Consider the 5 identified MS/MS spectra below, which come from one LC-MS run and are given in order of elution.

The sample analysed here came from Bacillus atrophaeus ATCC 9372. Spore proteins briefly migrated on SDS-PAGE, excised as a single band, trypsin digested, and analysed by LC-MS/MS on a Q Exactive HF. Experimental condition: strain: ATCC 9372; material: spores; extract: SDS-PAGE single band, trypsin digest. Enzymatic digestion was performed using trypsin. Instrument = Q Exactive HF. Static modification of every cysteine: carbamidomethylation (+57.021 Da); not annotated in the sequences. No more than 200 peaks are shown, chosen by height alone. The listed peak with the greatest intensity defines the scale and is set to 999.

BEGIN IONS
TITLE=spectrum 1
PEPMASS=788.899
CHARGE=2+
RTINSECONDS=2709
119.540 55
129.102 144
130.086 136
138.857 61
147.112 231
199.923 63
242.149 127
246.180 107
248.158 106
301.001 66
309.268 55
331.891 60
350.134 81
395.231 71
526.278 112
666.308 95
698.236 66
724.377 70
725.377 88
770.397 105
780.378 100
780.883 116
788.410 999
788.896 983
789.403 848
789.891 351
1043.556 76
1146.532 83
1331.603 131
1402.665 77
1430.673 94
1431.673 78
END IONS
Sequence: GAIYEGRPNGMNAVK, 90%
Modified residues: none
Monoisotopic mass: 1575.7828 Da
Matched intensity: 58%
Backbone bonds with an ion: 4 of 14
Annotation: y1 = 147.11, y2 = 246.18, b3 = 242.15, b11 = 1146.53, b13 = 1331.60, b13^2 = 666.31, b14 = 1430.67, y1-H2O = 129.10, y1-NH3 = 130.09, p-NH3^2 = 780.38, p^2 = 788.90, int YEG = 350.13, p-NH3^2+i = 780.88, p^2+i = 789.40, b14+i = 1431.67

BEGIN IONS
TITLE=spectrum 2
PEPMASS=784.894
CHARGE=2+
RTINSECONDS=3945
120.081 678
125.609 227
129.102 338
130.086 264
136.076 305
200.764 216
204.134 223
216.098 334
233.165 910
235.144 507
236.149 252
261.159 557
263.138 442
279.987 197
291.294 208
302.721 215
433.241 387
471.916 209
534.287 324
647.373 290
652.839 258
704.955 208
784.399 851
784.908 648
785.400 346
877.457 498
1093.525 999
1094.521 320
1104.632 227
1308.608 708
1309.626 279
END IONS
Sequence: LFSQSETELTGQTK, 90%
Modified residues: none
Monoisotopic mass: 1567.7730 Da
Matched intensity: 53%
Backbone bonds with an ion: 6 of 13
Annotation: y4 = 433.24, y5 = 534.29, y6 = 647.37, y8 = 877.46, y10 = 1093.53, y12 = 1308.61, b2 = 261.16, y1-H2O = 129.10, y1-NH3 = 130.09, a2 = 233.17, int SQ = 216.10, imm(F) = 120.08, y10+i = 1094.52

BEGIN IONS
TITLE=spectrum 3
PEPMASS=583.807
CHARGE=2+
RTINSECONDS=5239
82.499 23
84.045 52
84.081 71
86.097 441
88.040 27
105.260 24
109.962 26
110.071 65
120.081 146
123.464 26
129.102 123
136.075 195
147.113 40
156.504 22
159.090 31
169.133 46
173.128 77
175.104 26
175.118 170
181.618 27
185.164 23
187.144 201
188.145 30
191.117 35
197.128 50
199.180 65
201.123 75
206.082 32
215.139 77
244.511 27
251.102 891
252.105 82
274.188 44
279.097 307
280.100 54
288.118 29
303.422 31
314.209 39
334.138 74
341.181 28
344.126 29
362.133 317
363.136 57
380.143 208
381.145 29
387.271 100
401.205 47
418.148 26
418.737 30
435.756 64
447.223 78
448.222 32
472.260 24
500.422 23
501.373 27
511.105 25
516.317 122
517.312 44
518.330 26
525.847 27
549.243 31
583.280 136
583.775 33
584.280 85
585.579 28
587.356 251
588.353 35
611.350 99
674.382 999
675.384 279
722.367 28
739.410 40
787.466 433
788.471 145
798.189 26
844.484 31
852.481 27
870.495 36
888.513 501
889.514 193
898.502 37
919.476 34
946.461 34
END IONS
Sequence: DYTLSAEIVR, 99%
Modified residues: none
Monoisotopic mass: 1165.5979 Da
Matched intensity: 75%
Backbone bonds with an ion: 8 of 9
Annotation: y1 = 175.12, y2 = 274.19, y3 = 387.27, y4 = 516.32, y5 = 587.36, y6 = 674.38, y7 = 787.47, y8 = 888.51, b2 = 279.10, b3 = 380.14, y8-H2O = 870.50, y8-H2O^2 = 435.76, b3-H2O = 362.13, a1 = 88.04, a2 = 251.10, int LS-CO = 173.13, int TL-CO = 187.14, int TL-H2O = 197.13, int LS = 201.12, int TL = 215.14, int SAE = 288.12, int LSAE = 401.21, imm(E-H2O) = 84.05, imm(L/I) = 86.10, imm(Y) = 136.08, int TL-CO+i = 188.15, a2+i = 252.11, b2+i = 280.10, b3-H2O+i = 363.14, b3+i = 381.15, y6+i = 675.38, y7+i = 788.47, y8+i = 889.51

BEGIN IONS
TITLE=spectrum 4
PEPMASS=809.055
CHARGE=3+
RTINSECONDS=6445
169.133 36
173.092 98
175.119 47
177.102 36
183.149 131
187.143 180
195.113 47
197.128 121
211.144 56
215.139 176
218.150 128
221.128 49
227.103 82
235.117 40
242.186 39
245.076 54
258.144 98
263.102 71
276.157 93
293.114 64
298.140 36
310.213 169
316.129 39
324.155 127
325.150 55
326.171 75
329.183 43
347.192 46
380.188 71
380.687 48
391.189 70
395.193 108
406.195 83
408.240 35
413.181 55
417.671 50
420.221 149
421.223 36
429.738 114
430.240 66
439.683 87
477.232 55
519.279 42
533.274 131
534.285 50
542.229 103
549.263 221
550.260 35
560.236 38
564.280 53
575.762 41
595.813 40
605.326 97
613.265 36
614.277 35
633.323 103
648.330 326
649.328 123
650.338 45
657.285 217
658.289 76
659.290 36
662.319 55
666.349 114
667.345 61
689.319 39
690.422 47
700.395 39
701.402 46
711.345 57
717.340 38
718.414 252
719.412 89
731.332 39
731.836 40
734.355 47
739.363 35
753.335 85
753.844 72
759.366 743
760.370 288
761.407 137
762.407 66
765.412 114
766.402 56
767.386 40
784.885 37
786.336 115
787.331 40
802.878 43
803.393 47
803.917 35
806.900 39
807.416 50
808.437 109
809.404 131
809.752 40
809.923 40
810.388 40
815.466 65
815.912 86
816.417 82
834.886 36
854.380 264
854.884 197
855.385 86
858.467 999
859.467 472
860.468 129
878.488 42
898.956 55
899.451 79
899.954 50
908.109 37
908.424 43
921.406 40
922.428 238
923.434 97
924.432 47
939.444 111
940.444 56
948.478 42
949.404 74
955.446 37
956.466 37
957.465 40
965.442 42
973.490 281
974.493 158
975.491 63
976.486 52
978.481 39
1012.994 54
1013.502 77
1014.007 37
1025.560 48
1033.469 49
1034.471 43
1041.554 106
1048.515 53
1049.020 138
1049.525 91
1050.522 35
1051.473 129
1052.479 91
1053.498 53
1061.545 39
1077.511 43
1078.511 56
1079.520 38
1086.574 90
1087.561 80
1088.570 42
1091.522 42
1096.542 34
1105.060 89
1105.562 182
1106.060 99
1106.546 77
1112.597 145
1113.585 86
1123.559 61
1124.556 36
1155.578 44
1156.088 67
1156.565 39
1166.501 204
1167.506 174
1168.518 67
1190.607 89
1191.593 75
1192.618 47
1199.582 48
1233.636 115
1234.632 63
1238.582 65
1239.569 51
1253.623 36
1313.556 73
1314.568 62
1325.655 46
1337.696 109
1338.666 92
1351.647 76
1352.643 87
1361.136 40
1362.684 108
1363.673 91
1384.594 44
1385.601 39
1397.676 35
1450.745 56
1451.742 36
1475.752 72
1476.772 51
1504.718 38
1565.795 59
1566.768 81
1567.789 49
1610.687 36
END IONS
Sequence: LKYELAPPEAFDEYPEWEAK, 99%
Modified residues: none
Monoisotopic mass: 2424.1525 Da
Matched intensity: 29%
Backbone bonds with an ion: 14 of 19
Annotation: y2 = 218.15, y3 = 347.19, y4 = 533.27, y5 = 662.32, y6 = 759.37, y6^2 = 380.19, y7 = 922.43, y8 = 1051.47, y9 = 1166.50, y10 = 1313.56, y10^2 = 657.29, y11 = 1384.59, y13 = 1610.69, y14^2 = 854.38, b2 = 242.19, b4 = 534.29, b6 = 718.41, b7 = 815.47, b7^2 = 408.24, b9 = 1041.55, b10 = 1112.60, y3-H2O = 329.18, y8-H2O = 1033.47, b6-H2O = 700.40, a6 = 690.42, int PEA = 298.14, int PPE = 324.16, int APPE = 395.19, int YEL = 406.20, int PEW = 413.18, int YELA = 477.23, int PEAFD = 560.24, int PEWEA = 613.27, y6^2+i = 380.69, b6+i = 719.41, y6+i = 760.37, y14^2+i = 854.88, y14^2+2i = 855.39, y7+i = 923.43, y7+2i = 924.43, y8-H2O+i = 1034.47, y8+i = 1052.48, y9+i = 1167.51, y9+2i = 1168.52, y10+i = 1314.57, y11+i = 1385.60
Further peaks fit a co-eluting peptide: ITLANNPSHLEFIDPIVEGSTR (3+, m/z 808.42): y1 = 175.12, b2 = 215.14, y4 = 420.22, y5 = 549.26, y6 = 648.33, y8 = 858.47, y9 = 973.49, y10 = 1086.57, y12 = 1362.68, b14 = 1565.80

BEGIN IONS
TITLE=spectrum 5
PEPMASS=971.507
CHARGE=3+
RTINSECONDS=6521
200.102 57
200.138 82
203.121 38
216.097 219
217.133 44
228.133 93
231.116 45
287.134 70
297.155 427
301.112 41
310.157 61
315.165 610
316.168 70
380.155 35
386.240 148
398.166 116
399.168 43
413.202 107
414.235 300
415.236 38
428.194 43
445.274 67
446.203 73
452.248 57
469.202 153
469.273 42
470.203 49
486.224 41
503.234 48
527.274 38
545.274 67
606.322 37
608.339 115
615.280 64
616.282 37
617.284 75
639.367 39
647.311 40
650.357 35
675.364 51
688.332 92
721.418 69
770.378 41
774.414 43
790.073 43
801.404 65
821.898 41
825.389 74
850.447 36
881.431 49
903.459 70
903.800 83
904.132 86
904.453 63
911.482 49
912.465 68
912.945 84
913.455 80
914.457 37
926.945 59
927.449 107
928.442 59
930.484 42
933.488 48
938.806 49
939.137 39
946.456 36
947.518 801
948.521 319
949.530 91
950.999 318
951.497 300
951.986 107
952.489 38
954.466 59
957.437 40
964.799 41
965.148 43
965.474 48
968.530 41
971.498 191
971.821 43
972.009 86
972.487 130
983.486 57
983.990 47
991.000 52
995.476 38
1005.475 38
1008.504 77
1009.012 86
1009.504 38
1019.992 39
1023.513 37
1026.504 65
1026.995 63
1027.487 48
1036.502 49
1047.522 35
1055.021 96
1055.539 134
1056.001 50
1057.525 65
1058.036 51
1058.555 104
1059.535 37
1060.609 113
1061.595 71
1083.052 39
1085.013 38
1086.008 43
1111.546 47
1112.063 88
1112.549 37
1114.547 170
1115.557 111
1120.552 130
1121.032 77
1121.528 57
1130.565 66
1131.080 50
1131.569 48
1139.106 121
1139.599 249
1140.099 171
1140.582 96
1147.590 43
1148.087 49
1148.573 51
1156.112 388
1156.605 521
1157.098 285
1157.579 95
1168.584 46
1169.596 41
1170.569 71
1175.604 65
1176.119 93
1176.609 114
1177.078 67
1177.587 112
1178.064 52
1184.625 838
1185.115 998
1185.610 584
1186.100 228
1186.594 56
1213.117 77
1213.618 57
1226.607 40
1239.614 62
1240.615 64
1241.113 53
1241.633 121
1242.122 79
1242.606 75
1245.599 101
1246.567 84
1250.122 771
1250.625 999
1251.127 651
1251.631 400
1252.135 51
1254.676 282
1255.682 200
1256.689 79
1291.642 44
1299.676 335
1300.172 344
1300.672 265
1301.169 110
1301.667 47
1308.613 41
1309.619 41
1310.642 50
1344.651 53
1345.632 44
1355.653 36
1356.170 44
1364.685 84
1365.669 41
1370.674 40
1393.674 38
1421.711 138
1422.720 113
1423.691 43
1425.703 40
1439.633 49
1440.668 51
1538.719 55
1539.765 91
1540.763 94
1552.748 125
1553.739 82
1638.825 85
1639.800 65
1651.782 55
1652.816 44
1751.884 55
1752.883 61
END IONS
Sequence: VSQVMGPVVDVRFEDGHLPEIYNAIK, 99%
Modified residues: none
Monoisotopic mass: 2911.4902 Da
Matched intensity: 52%
Backbone bonds with an ion: 13 of 25
Annotation: y4 = 445.27, y5 = 608.34, y6 = 721.42, y8 = 947.52, y9 = 1060.61, y11 = 1254.68, y16^2 = 951.00, y17^2 = 1008.50, y20^2 = 1156.11, y21^2 = 1184.63, y22^2 = 1250.12, y23^2 = 1299.68, b3 = 315.17, b4 = 414.24, b5 = 545.27, b17^2 = 926.95, b18^2 = 983.49, b23^2 = 1291.64, y8-NH3 = 930.48, y20-NH3^2 = 1147.59, y21-H2O^2 = 1175.60, y22-NH3^2 = 1241.63, b3-H2O = 297.16, b5-H2O = 527.27, b10-NH3 = 995.48, b19-NH3^2 = 1023.51, a4 = 386.24, p^3 = 971.50, int QV-CO = 200.14, int VM-CO = 203.12, int SQ = 216.10, int QV = 228.13, int VM = 231.12, int SQVM = 446.20, int PEIYNA = 688.33, b3+i = 316.17, b4+i = 415.24, b17^2+i = 927.45, y8+i = 948.52, y8+2i = 949.53, y16^2+i = 951.50, b18^2+i = 983.99, y17^2+i = 1009.01, y20-NH3^2+i = 1148.09, y20^2+i = 1156.61, y20^2+2i = 1157.10, y22^2+i = 1250.63, y22^2+2i = 1251.13, y22^2+3i = 1251.63, y11+i = 1255.68, y11+2i = 1256.69, y23^2+i = 1300.17, y23^2+2i = 1300.67, y23^2+3i = 1301.17